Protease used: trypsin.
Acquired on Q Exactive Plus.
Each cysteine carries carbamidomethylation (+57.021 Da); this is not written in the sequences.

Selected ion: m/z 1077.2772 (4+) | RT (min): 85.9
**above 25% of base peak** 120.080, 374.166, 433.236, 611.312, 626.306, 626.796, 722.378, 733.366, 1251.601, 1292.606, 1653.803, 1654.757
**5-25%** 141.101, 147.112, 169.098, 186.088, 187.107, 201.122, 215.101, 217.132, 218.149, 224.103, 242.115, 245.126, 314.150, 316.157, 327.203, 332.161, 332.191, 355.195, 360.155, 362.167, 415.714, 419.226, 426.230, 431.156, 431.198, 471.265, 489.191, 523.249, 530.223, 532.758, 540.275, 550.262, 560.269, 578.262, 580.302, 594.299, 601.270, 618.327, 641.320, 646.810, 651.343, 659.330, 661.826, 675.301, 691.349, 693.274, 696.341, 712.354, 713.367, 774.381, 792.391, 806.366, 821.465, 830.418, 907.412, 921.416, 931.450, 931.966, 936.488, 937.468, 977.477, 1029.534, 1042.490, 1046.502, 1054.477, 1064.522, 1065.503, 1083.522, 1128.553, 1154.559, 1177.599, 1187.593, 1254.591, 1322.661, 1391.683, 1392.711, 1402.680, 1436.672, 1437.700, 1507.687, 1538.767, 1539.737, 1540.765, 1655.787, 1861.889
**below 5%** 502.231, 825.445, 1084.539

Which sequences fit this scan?
1. RTNVFDPFSLDVFDPFEGFLTPSGLANAPAM[+15.9949]DVAAFTNAK, probability 0.99

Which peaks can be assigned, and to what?
120.080 [Imm-F], 141.101 [int. AP-CO], 147.112 [y1], 169.098 [int. AP], 186.088 [int. AN], 187.107 [int. DV-CO], 201.122 [y2-NH3], 215.101 [int. DV], 217.132 [int. PF-CO], 218.149 [y2], 245.126 [int. PF], 314.150 [int. PFS-H2O], 332.161 [int. PFS], 332.191 [y3], 355.195 [int. PSGL], 360.155 [int. FDP], 362.167 [int. VFD], 415.714 [b7²⁺], 419.226 [int. GFLT], 426.230 [int. PSGLA], 431.156 [int. PAM[+15.9949]D], 433.236 [y4], 471.265 [b4], 530.223 [int. PAM[+15.9949]DV], 532.758 [b9²⁺], 540.275 [int. PSGLAN], 560.269 [int. PFSLD], 578.262 [int. PFEGF], 580.302 [y5], 594.299 [y12-CH4SO²⁺], 618.327 [b5], 626.306 [y12²⁺], 646.810 [b11²⁺], 651.343 [y6], 661.826 [y13²⁺], 696.341 [b12²⁺], 722.378 [y7], 733.366 [b6], 821.465 [y8], 830.418 [b7], 931.450 [y19²⁺], 936.488 [y9], 977.477 [b8], 1029.534 [y21-H2O²⁺], 1042.490 [b18²⁺], 1046.502 [b9-H2O], 1064.522 [b9], 1065.503 [y10-H2O], 1083.522 [y10], 1154.559 [y11], 1177.599 [b10], 1187.593 [y12-CH4SO], 1251.601 [y12], 1292.606 [b11], 1322.661 [y13], 1391.683 [b12], 1436.672 [y14], 1538.767 [b13], 1653.803 [b14], 1861.889 [y19]